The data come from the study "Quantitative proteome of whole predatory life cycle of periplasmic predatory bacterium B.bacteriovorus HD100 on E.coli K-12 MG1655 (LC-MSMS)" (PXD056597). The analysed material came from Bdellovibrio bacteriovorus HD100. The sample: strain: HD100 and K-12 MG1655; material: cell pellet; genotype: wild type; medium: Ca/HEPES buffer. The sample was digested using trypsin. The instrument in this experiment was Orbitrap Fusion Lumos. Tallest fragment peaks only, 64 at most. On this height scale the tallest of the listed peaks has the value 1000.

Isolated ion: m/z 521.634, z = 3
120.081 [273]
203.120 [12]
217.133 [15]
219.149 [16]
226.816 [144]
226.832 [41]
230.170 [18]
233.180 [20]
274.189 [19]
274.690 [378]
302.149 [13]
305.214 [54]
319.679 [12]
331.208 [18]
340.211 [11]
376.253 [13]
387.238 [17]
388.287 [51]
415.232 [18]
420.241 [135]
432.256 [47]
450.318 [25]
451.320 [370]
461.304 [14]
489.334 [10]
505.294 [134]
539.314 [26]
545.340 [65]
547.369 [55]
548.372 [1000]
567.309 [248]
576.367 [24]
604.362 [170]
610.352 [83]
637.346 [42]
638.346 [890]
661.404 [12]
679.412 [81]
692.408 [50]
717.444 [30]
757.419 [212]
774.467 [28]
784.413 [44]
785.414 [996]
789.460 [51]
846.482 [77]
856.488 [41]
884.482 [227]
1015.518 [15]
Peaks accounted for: [(451.320, "y1 +K(+304.21)"), (548.372, "y2 +P"), (274.690, "y2++"), (679.412, "y3 +M"), (340.211, "y3++"), (420.241, "b1 +(+304.21)-D"), (567.309, "b2 +F"), (638.346, "b3 +A"), (785.414, "b4 +F"), (884.482, "b5 +V"), (1015.518, "b6 +M"), (661.404, "y3-H2O"), (539.314, "a2"), (610.352, "a3"), (757.419, "a4"), (856.488, "a5"), (120.081, "imm(F)"), (305.214, "intact tag")]
Suggested sequence: (+304.21)-DFAFVMPK(+304.21)
Posterior probability: 99%
Modifications: a TMTpro tag on the N-terminus and a TMTpro tag on K8 | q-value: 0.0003 | Organism: Bdellovibrio bacteriovorus | Neutral mass: 1561.880 Da | Residues the ladder does not order: none